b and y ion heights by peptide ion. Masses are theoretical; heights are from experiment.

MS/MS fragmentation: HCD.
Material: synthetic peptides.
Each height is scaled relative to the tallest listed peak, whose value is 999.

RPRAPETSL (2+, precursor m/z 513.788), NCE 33
132.102 306 y1
219.134 701 y2
241.153 53 b4^2+
254.161 198 b2
289.680 32 b5^2+
320.182 110 y3
354.201 996 b6^2+
387.211 125 y7^2+
404.725 329 b7^2+
410.262 116 b3
435.738 47 y8^2+
448.241 717 b8^2+
481.299 199 b4
546.277 346 y5
617.314 144 y6
707.395 45 b6
773.415 352 y7
808.442 29 b7
870.468 999 y8

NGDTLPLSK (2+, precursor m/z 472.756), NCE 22
147.113 56 y1
172.072 426 b2
234.145 127 y2
287.099 234 b3
329.710 34 y6^2+
347.229 36 y3
387.224 7 y7^2+
388.146 129 b4
415.735 14 y8^2+
444.282 999 y4
501.230 83 b5
557.366 347 y5
598.283 7 b6
658.413 577 y6
711.367 15 b7
773.440 381 y7
798.399 11 b8
830.462 279 y8

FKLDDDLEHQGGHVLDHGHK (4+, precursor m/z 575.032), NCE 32
147.113 204 y1
239.630 21 y4^2+
276.171 456 b2
284.172 107 y2
341.193 118 y3
353.685 20 y6^2+
389.255 146 b3
403.219 73 y7^2+
441.222 121 y12^3+
471.749 18 y8^2+
478.252 433 y4
484.236 26 y13^3+
498.232 177 b13^3+
504.282 22 b4
521.931 125 y14^3+
528.770 118 y10^2+
531.255 23 b14^3+
557.264 76 b9^2+
560.273 107 y15^3+
568.950 51 b15^3+
592.800 89 y11^2+
593.279 293 y5
598.615 144 y16^3+
607.292 83 b16^3+
619.309 55 b5
621.293 51 b10^2+
636.958 347 y17^3+
661.329 316 y12^2+
674.652 999 y18^3+
678.315 76 b12^2+
706.363 417 y6
717.351 257 y19^3+
725.850 158 y13^2+
734.336 102 b6
746.844 301 b13^2+
782.392 120 y14^2+
805.432 164 y7
839.906 113 y15^2+
847.420 45 b7
897.419 181 y16^2+
910.434 49 b16^2+
954.933 236 y17^2+
976.462 62 b8
1011.475 24 y18^2+
1056.533 28 y10
1184.592 20 y11